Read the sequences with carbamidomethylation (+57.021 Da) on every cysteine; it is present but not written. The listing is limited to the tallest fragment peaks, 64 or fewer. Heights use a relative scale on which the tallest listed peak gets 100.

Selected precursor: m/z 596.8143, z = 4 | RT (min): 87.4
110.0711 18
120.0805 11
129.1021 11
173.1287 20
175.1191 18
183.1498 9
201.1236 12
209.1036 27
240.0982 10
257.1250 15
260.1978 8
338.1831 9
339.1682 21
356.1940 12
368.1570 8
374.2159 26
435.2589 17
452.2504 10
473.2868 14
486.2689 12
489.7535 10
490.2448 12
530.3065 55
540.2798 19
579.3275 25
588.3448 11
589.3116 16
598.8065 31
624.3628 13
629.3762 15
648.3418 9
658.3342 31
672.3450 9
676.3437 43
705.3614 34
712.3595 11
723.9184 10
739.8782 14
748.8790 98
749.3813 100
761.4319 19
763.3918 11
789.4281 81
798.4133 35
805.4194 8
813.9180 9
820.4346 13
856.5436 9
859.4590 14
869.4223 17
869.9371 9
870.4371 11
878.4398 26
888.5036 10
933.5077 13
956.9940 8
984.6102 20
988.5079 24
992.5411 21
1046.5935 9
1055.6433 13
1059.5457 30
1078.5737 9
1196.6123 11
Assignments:
ion	m/z
H immonium	110.0711
F immonium	120.0805
int. SL-CO	173.1287
y(1)	175.1191
int. SL	201.1236
int. HA	209.1036
int. GVAQ	356.1940
y(3)	374.2159
y(4)	473.2868
b(4)	490.2448
y(5)	530.3065
b(5)	589.3116
y(11)++	598.8065
y(6)	629.3762
y(12)++	648.3418
b(6)-H2O	658.3342
b(6)	676.3437
y(14)++	705.3614
y(15)-H2O++	739.8782
y(15)++	748.8790
y(15)++ iso1	749.3813
a(7)	761.4319
b(15)++	763.3918
b(7)	789.4281
y(16)++	798.4133
b(16)++	813.9180
y(8)	859.4590
b(17)++	878.4398
b(8)	888.5036
y(9)	988.5079
y(10)	1059.5457
y(11)	1196.6123
Ranking:
#1 ARDFVSLVSGGVHAETEVGVAQR, 99%
Modified residues: none; Calculated monoisotopic mass: 2383.2244 Da; Precursor mass error: +1.5 ppm; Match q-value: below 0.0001; Protein match: Aminopeptidase N (pepN, L7N655); Residues: 585-607; Organism: Mycobacterium tuberculosis; Neutral mass: 2383.228 Da; Order taken from the database: A1-F4, A21-Q22

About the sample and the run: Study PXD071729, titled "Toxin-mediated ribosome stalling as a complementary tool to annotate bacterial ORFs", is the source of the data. Species: Mycobacterium tuberculosis H37Rv. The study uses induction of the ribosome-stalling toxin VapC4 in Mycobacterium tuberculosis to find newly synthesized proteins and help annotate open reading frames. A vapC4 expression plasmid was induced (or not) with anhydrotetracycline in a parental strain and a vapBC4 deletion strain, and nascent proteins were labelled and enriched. Digestion protease: trypsin. Acquisition instrument: Orbitrap Eclipse.